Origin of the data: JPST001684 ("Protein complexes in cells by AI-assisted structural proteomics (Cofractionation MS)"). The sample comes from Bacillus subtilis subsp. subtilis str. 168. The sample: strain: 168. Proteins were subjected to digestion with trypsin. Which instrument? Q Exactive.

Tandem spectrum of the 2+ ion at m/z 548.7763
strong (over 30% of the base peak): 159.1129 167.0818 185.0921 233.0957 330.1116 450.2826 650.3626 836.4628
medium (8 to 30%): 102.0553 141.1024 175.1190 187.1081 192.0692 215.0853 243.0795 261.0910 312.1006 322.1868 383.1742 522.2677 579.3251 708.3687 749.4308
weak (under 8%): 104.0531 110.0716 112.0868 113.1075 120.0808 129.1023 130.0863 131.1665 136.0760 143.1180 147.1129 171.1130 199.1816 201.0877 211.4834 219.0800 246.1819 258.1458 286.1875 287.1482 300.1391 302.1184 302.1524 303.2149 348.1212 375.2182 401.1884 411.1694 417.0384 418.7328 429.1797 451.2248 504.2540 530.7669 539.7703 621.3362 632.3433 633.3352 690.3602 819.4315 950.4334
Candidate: EMSVAEFRK
Assignment confidence: near certain
Modifications: none
Error: -0.2 ppm
Explained intensity: 65%
Bonds covered: 7 of 8
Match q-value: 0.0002
Protein match: Isoleucine--tRNA ligase (ileS, Q45477)
Neutral mass: 1095.538 Da
Peak identities: 102.0553 a1, 104.0531 imm M, 112.0868 imm R-NH3, 120.0808 imm F, 129.1023 y1-H2O, 130.0863 y1-NH3, 143.1180 internal-VA-CO, 147.1129 y1, 159.1129 internal-SV-CO, 171.1130 internal-VA, 187.1081 internal-SV, 201.0877 internal-AE, 219.0800 internal-MS, 233.0957 a2, 243.0795 b2-H2O, 258.1458 internal-SVA, 261.0910 b2, 286.1875 y2-NH3, 303.2149 y2, 330.1116 b3-H2O, 348.1212 b3, 375.2182 y6 2+, 418.7328 y7 2+, 429.1797 b4-H2O, 450.2826 y3, 504.2540 internal-AEFR, 539.7703 precursor-H2O 2+, 579.3251 y4, 633.3352 y5-NH3, 650.3626 y5, 749.4308 y6, 819.4315 y7-NH3, 836.4628 y7, 950.4334 b8